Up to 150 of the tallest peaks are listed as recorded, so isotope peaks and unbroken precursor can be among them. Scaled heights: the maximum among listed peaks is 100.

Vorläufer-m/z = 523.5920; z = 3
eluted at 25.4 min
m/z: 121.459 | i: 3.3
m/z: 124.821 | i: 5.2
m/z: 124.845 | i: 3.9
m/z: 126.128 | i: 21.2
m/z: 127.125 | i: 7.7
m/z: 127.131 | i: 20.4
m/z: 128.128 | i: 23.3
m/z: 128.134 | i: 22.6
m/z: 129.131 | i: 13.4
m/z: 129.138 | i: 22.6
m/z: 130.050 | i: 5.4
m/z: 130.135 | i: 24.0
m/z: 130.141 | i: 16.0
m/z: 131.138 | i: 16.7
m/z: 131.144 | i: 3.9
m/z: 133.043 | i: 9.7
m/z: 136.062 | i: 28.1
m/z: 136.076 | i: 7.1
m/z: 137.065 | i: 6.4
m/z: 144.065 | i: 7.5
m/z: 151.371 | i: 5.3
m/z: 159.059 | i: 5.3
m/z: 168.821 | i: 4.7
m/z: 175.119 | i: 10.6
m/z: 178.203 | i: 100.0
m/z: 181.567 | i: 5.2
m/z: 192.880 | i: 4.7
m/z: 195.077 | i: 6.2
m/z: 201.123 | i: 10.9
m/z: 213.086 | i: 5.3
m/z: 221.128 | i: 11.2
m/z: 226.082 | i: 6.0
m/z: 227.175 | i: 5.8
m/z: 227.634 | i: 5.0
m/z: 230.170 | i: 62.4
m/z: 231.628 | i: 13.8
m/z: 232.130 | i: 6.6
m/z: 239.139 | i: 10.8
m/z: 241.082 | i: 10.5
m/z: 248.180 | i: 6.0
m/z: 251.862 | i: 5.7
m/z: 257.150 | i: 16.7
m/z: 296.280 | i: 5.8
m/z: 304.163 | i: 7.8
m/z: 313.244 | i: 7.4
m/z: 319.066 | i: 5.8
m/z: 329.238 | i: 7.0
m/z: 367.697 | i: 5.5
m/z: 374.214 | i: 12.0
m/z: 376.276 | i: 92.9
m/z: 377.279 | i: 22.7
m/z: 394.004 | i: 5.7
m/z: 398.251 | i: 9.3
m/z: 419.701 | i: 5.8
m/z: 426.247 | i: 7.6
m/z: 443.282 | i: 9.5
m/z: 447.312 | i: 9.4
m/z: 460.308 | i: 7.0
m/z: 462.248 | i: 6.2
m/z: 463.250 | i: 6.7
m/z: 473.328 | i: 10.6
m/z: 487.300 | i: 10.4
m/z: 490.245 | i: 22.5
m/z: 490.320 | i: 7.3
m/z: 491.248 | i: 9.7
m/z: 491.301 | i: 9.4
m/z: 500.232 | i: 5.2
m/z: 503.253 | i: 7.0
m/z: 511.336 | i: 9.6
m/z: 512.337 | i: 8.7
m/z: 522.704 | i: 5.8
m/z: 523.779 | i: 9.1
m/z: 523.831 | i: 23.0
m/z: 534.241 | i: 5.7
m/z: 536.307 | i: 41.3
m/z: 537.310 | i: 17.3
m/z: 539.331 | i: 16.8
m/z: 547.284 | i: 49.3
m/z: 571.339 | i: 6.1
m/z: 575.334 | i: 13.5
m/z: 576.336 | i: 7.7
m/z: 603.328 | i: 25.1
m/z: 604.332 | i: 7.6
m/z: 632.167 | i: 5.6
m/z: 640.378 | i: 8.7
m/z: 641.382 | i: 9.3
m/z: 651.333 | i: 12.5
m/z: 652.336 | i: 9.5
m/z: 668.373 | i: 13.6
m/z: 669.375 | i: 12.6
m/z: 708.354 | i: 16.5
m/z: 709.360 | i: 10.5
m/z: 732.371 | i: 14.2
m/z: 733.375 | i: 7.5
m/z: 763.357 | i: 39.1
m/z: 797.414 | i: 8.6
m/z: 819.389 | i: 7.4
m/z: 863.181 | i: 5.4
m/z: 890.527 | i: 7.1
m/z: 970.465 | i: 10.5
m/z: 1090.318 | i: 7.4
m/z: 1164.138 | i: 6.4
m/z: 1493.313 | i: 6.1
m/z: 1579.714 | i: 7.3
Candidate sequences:
1. RM[Oxidation]SVIEEGDC[Carbamidomethyl]K[TMT6plex] - 0.99
Calculated monoisotopic mass: 1567.7537 Da | Precursor error: +0.3 ppm | Bond coverage: 7 of 10 | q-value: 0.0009 | Source protein: Glycogen phosphorylase, brain form (Pygb, Q8CI94) | Position in protein: 428-438 | Protein's organism: Mus musculus
Fragment matches: 126.128 -> reporter; 127.125 -> reporter; 127.131 -> reporter; 128.128 -> reporter; 128.134 -> reporter; 129.131 -> reporter; 129.138 -> reporter; 130.135 -> reporter; 130.141 -> reporter; 131.138 -> reporter; 131.144 -> reporter; 133.043 -> C(cam) immonium; 230.170 -> intact tag; 376.276 -> y1; 377.279 -> y1 13C; 426.247 -> b4-CH4SO; 462.248 -> a4; 490.245 -> b4; 491.248 -> b4 13C; 536.307 -> y2; 537.310 -> y2 13C; 539.331 -> b5-CH4SO; 575.334 -> a5; 576.336 -> a5 13C; 603.328 -> b5; 604.332 -> b5 13C; 651.333 -> y3; 652.336 -> y3 13C; 668.373 -> b6-CH4SO; 708.354 -> y4; 709.360 -> y4 13C; 732.371 -> b6; 733.375 -> b6 13C; 797.414 -> b7-CH4SO; 819.389 -> y5-H2O

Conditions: Taxonomy: Mus musculus. Sample conditions: run type: fraction series; material: liver; genotype: Hlcs floxed; time: 24 h fasted; tmt mix: eGFP-injected control and iCre-injected Hlcs liver knockout; fraction: 16. Proteins were subjected to digestion with trypsin. Peptides were fragmented with HCD and the spectra were recorded on Orbitrap Fusion Lumos.